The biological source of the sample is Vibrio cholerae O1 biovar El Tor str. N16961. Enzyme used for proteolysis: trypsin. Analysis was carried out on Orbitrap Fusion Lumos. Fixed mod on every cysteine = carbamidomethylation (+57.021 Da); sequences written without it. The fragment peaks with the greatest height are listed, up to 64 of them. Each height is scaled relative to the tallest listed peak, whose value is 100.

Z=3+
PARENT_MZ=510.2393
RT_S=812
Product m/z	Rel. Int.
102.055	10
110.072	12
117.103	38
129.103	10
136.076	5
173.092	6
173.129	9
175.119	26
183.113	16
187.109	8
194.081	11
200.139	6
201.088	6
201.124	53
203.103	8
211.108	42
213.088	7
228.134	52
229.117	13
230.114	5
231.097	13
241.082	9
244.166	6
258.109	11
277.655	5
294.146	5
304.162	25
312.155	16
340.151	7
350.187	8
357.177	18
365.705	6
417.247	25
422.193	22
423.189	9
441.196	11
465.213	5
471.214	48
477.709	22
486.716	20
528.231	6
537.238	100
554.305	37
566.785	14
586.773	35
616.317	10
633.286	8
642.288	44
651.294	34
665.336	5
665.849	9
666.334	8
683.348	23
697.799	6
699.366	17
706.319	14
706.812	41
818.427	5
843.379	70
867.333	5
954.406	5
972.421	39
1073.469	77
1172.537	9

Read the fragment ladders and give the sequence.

Neutral precursor mass: 1527.696 Da, from m/z 510.2393 at charge 3+.

y series, reading in from the C-terminus, initial value water plus a proton (19.018):
y1 175.119: +156.101 = R
y2 304.162: +129.043 = E
y3 417.247: +113.085 = L/I
y4 554.305: +137.058 = H
y5 683.348: +129.043 = E
y6 843.379: +160.031 = C(+57.02)
y7 972.421: +129.042 = E
y8 1073.469: +101.048 = T
y9 1172.537: +99.068 = V
Step from the final y ion to the whole peptide (MH+): 356.17 = residues left unassigned

b-ion series, N-terminus onward, starting at 1.007 (a proton):
b2 228.134: +227.127 = a gap consistent with A + R, or L/I + N, or Q + V
b3 357.177: +129.043 = E

Putting the steps together: <227.127>EVTECEHLER. This is not a full sequence. L is written for L/I.

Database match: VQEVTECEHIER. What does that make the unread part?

227.127 = VQ (calculated 227.127)
Total: 1527.699 Da calculated, 1527.696 Da from the precursor.

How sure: confident, 99%
Matched peaks:
537.238	y8^2
1073.469	y8
843.379	y6
201.124	int VT
228.134	b2
642.288	y10-18^2
211.108	b2-17
706.812	y11-17^2
972.421	y7
554.305	y4
586.773	y9^2
651.294	y10^2
175.119	y1
304.162	y2
417.247	y3
683.348	y5
477.709	y7-18^2
422.193	y6^2
486.716	y7^2
357.177	b3
183.113	int VT-18
706.319	y11-18^2
229.117	int EV
231.097	int TE
110.072	H immonium
258.109	int QE
102.055	E immonium
173.129	int VT-28
1172.537	y9
203.103	int TE-28
213.088	int TE-18
340.151	b3-17
528.231	y8-18^2
200.139	a2
230.114	int QE-28
954.406	y7-18
665.336	y5-18
277.655	y4^2